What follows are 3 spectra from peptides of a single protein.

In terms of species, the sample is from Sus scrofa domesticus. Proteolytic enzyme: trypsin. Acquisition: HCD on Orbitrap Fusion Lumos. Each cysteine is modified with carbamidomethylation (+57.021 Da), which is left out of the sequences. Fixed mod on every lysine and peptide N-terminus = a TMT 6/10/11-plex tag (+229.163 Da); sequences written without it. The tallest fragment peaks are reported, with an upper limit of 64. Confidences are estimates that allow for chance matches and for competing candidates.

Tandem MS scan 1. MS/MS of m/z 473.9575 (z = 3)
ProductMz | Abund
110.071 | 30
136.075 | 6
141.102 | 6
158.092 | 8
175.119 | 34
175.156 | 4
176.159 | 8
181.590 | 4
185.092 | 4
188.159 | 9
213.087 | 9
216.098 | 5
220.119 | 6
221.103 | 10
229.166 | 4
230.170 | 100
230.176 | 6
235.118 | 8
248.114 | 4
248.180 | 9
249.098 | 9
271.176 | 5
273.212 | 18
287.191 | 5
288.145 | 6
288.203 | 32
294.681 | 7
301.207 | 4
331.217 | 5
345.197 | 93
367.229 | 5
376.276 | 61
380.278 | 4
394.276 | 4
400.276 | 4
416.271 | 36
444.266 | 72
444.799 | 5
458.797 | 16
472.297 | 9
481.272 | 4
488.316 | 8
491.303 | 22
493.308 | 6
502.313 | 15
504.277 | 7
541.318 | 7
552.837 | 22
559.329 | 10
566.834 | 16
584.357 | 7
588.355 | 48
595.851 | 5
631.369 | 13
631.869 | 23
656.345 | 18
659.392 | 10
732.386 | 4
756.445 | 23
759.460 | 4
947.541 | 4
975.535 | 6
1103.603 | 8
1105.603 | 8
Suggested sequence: TKVESEIR (confident)
Identified fragments:
mz,ion
158.09,y1-NH3
175.12,y1
230.17,tag ion
271.18,y2-NH3
288.20,y2
331.22,b1
394.28,b3 2+
458.80,b4 2+
493.31,b5-H2O 2+
502.31,b5 2+
504.28,y4
566.83,b6 2+
732.39,y6

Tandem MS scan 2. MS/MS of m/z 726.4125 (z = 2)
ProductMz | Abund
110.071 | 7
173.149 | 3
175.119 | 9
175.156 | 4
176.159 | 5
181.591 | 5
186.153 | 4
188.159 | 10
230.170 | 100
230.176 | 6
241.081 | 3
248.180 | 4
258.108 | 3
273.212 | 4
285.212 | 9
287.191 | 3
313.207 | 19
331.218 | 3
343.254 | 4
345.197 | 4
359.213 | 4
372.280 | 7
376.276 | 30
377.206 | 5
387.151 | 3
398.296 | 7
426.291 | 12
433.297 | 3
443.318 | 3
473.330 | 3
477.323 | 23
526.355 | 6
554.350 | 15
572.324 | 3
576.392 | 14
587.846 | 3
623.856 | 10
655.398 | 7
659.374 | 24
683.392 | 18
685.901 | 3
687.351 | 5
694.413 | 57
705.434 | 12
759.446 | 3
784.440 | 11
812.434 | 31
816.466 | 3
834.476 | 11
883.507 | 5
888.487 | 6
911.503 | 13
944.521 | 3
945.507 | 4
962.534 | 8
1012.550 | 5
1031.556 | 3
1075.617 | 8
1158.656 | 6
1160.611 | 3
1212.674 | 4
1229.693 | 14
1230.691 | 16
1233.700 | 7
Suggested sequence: M(+15.99)LQEEVTK (confident)
Identified fragments:
mz,ion
230.17,tag ion
376.28,y1
377.21,b1
426.29,b2-CH4SO
477.32,y2
554.35,b3-CH4SO
576.39,y3
683.39,b4-CH4SO
694.41,precursor-CH4SO 2+
705.43,y4
812.43,b5-CH4SO
816.47,y5-H2O
834.48,y5
911.50,b6-CH4SO
944.52,y6-H2O
945.51,y6-NH3
962.53,y6
1012.55,b7-CH4SO
1075.62,y7

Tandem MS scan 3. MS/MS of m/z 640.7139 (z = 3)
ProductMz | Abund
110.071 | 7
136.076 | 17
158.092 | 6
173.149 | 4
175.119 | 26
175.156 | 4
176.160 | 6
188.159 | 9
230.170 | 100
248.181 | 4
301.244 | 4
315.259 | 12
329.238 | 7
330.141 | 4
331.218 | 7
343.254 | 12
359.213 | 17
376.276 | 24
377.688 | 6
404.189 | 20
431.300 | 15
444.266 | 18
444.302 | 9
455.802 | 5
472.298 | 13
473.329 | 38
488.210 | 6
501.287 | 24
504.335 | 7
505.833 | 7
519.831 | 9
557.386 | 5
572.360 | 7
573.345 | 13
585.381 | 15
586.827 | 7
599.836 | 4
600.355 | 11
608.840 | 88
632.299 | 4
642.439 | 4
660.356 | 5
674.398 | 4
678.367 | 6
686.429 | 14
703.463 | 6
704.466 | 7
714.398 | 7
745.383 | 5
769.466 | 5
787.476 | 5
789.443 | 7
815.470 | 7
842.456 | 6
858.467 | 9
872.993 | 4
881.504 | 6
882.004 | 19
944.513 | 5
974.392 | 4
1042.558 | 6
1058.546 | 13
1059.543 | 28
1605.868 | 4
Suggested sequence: ITELEEDKQK (confident)
Identified fragments:
mz,ion
230.17,tag ion
315.26,a1
343.25,b1
376.28,y1
431.30,y3 2+
444.30,b2
504.34,y2
573.35,b3
674.40,y7 2+
686.43,b4
787.48,a5
789.44,y9 2+
815.47,b5
944.51,b6
1059.54,b7

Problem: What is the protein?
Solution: Golgin B1 (GOLGB1, A0A0B8RVV9).